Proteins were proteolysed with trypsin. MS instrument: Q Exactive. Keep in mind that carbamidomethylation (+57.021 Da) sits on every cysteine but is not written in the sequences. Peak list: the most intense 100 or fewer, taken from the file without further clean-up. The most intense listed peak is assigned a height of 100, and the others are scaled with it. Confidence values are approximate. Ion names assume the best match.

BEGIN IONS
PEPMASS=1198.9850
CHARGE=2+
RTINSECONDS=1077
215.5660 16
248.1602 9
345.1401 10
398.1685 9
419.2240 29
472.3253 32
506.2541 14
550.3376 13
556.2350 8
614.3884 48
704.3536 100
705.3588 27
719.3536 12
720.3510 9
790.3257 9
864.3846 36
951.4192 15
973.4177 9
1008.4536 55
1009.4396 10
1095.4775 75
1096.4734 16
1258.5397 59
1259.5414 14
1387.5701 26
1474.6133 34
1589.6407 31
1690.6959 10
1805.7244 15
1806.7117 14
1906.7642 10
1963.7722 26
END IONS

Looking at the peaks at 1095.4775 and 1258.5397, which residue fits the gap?
The difference is 163.0622, which corresponds to tyrosine (Y), residue mass 163.0633.

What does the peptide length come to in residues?
24 residues long.

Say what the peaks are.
{"248.1602": "y(2)", "419.2240": "y(4)", "506.2541": "y(5)", "704.3536": "y(7)", "864.3846": "y(8)", "951.4192": "y(9)", "1008.4536": "y(10)", "1095.4775": "y(11)", "1258.5397": "y(12)", "1387.5701": "y(13)", "1474.6133": "y(14)", "1589.6407": "y(15)", "1690.6959": "y(16)", "1805.7244": "y(17)", "1906.7642": "y(18)", "1963.7722": "y(19)", "345.1401": "b(4)-H2O", "790.3257": "b(9)-H2O", "705.3588": "y(7) isotope", "1096.4734": "y(11) isotope", "1259.5414": "y(12) isotope"}

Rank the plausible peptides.
TSSSAGTDTDSEYSGSCPTSGNTK
Confidence: 0.99
Next best: nothing close

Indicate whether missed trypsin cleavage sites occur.
No site was missed.

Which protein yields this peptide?
Uncharacterized protein (FRAAL6473, Q0RBT7), residues 25 to 48.

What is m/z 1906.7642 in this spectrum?
The ion observed at m/z 1906.7642 is y(18). It represents the last 18 residues (TDTDSEYSGSCPTSGNTK), charge 1+.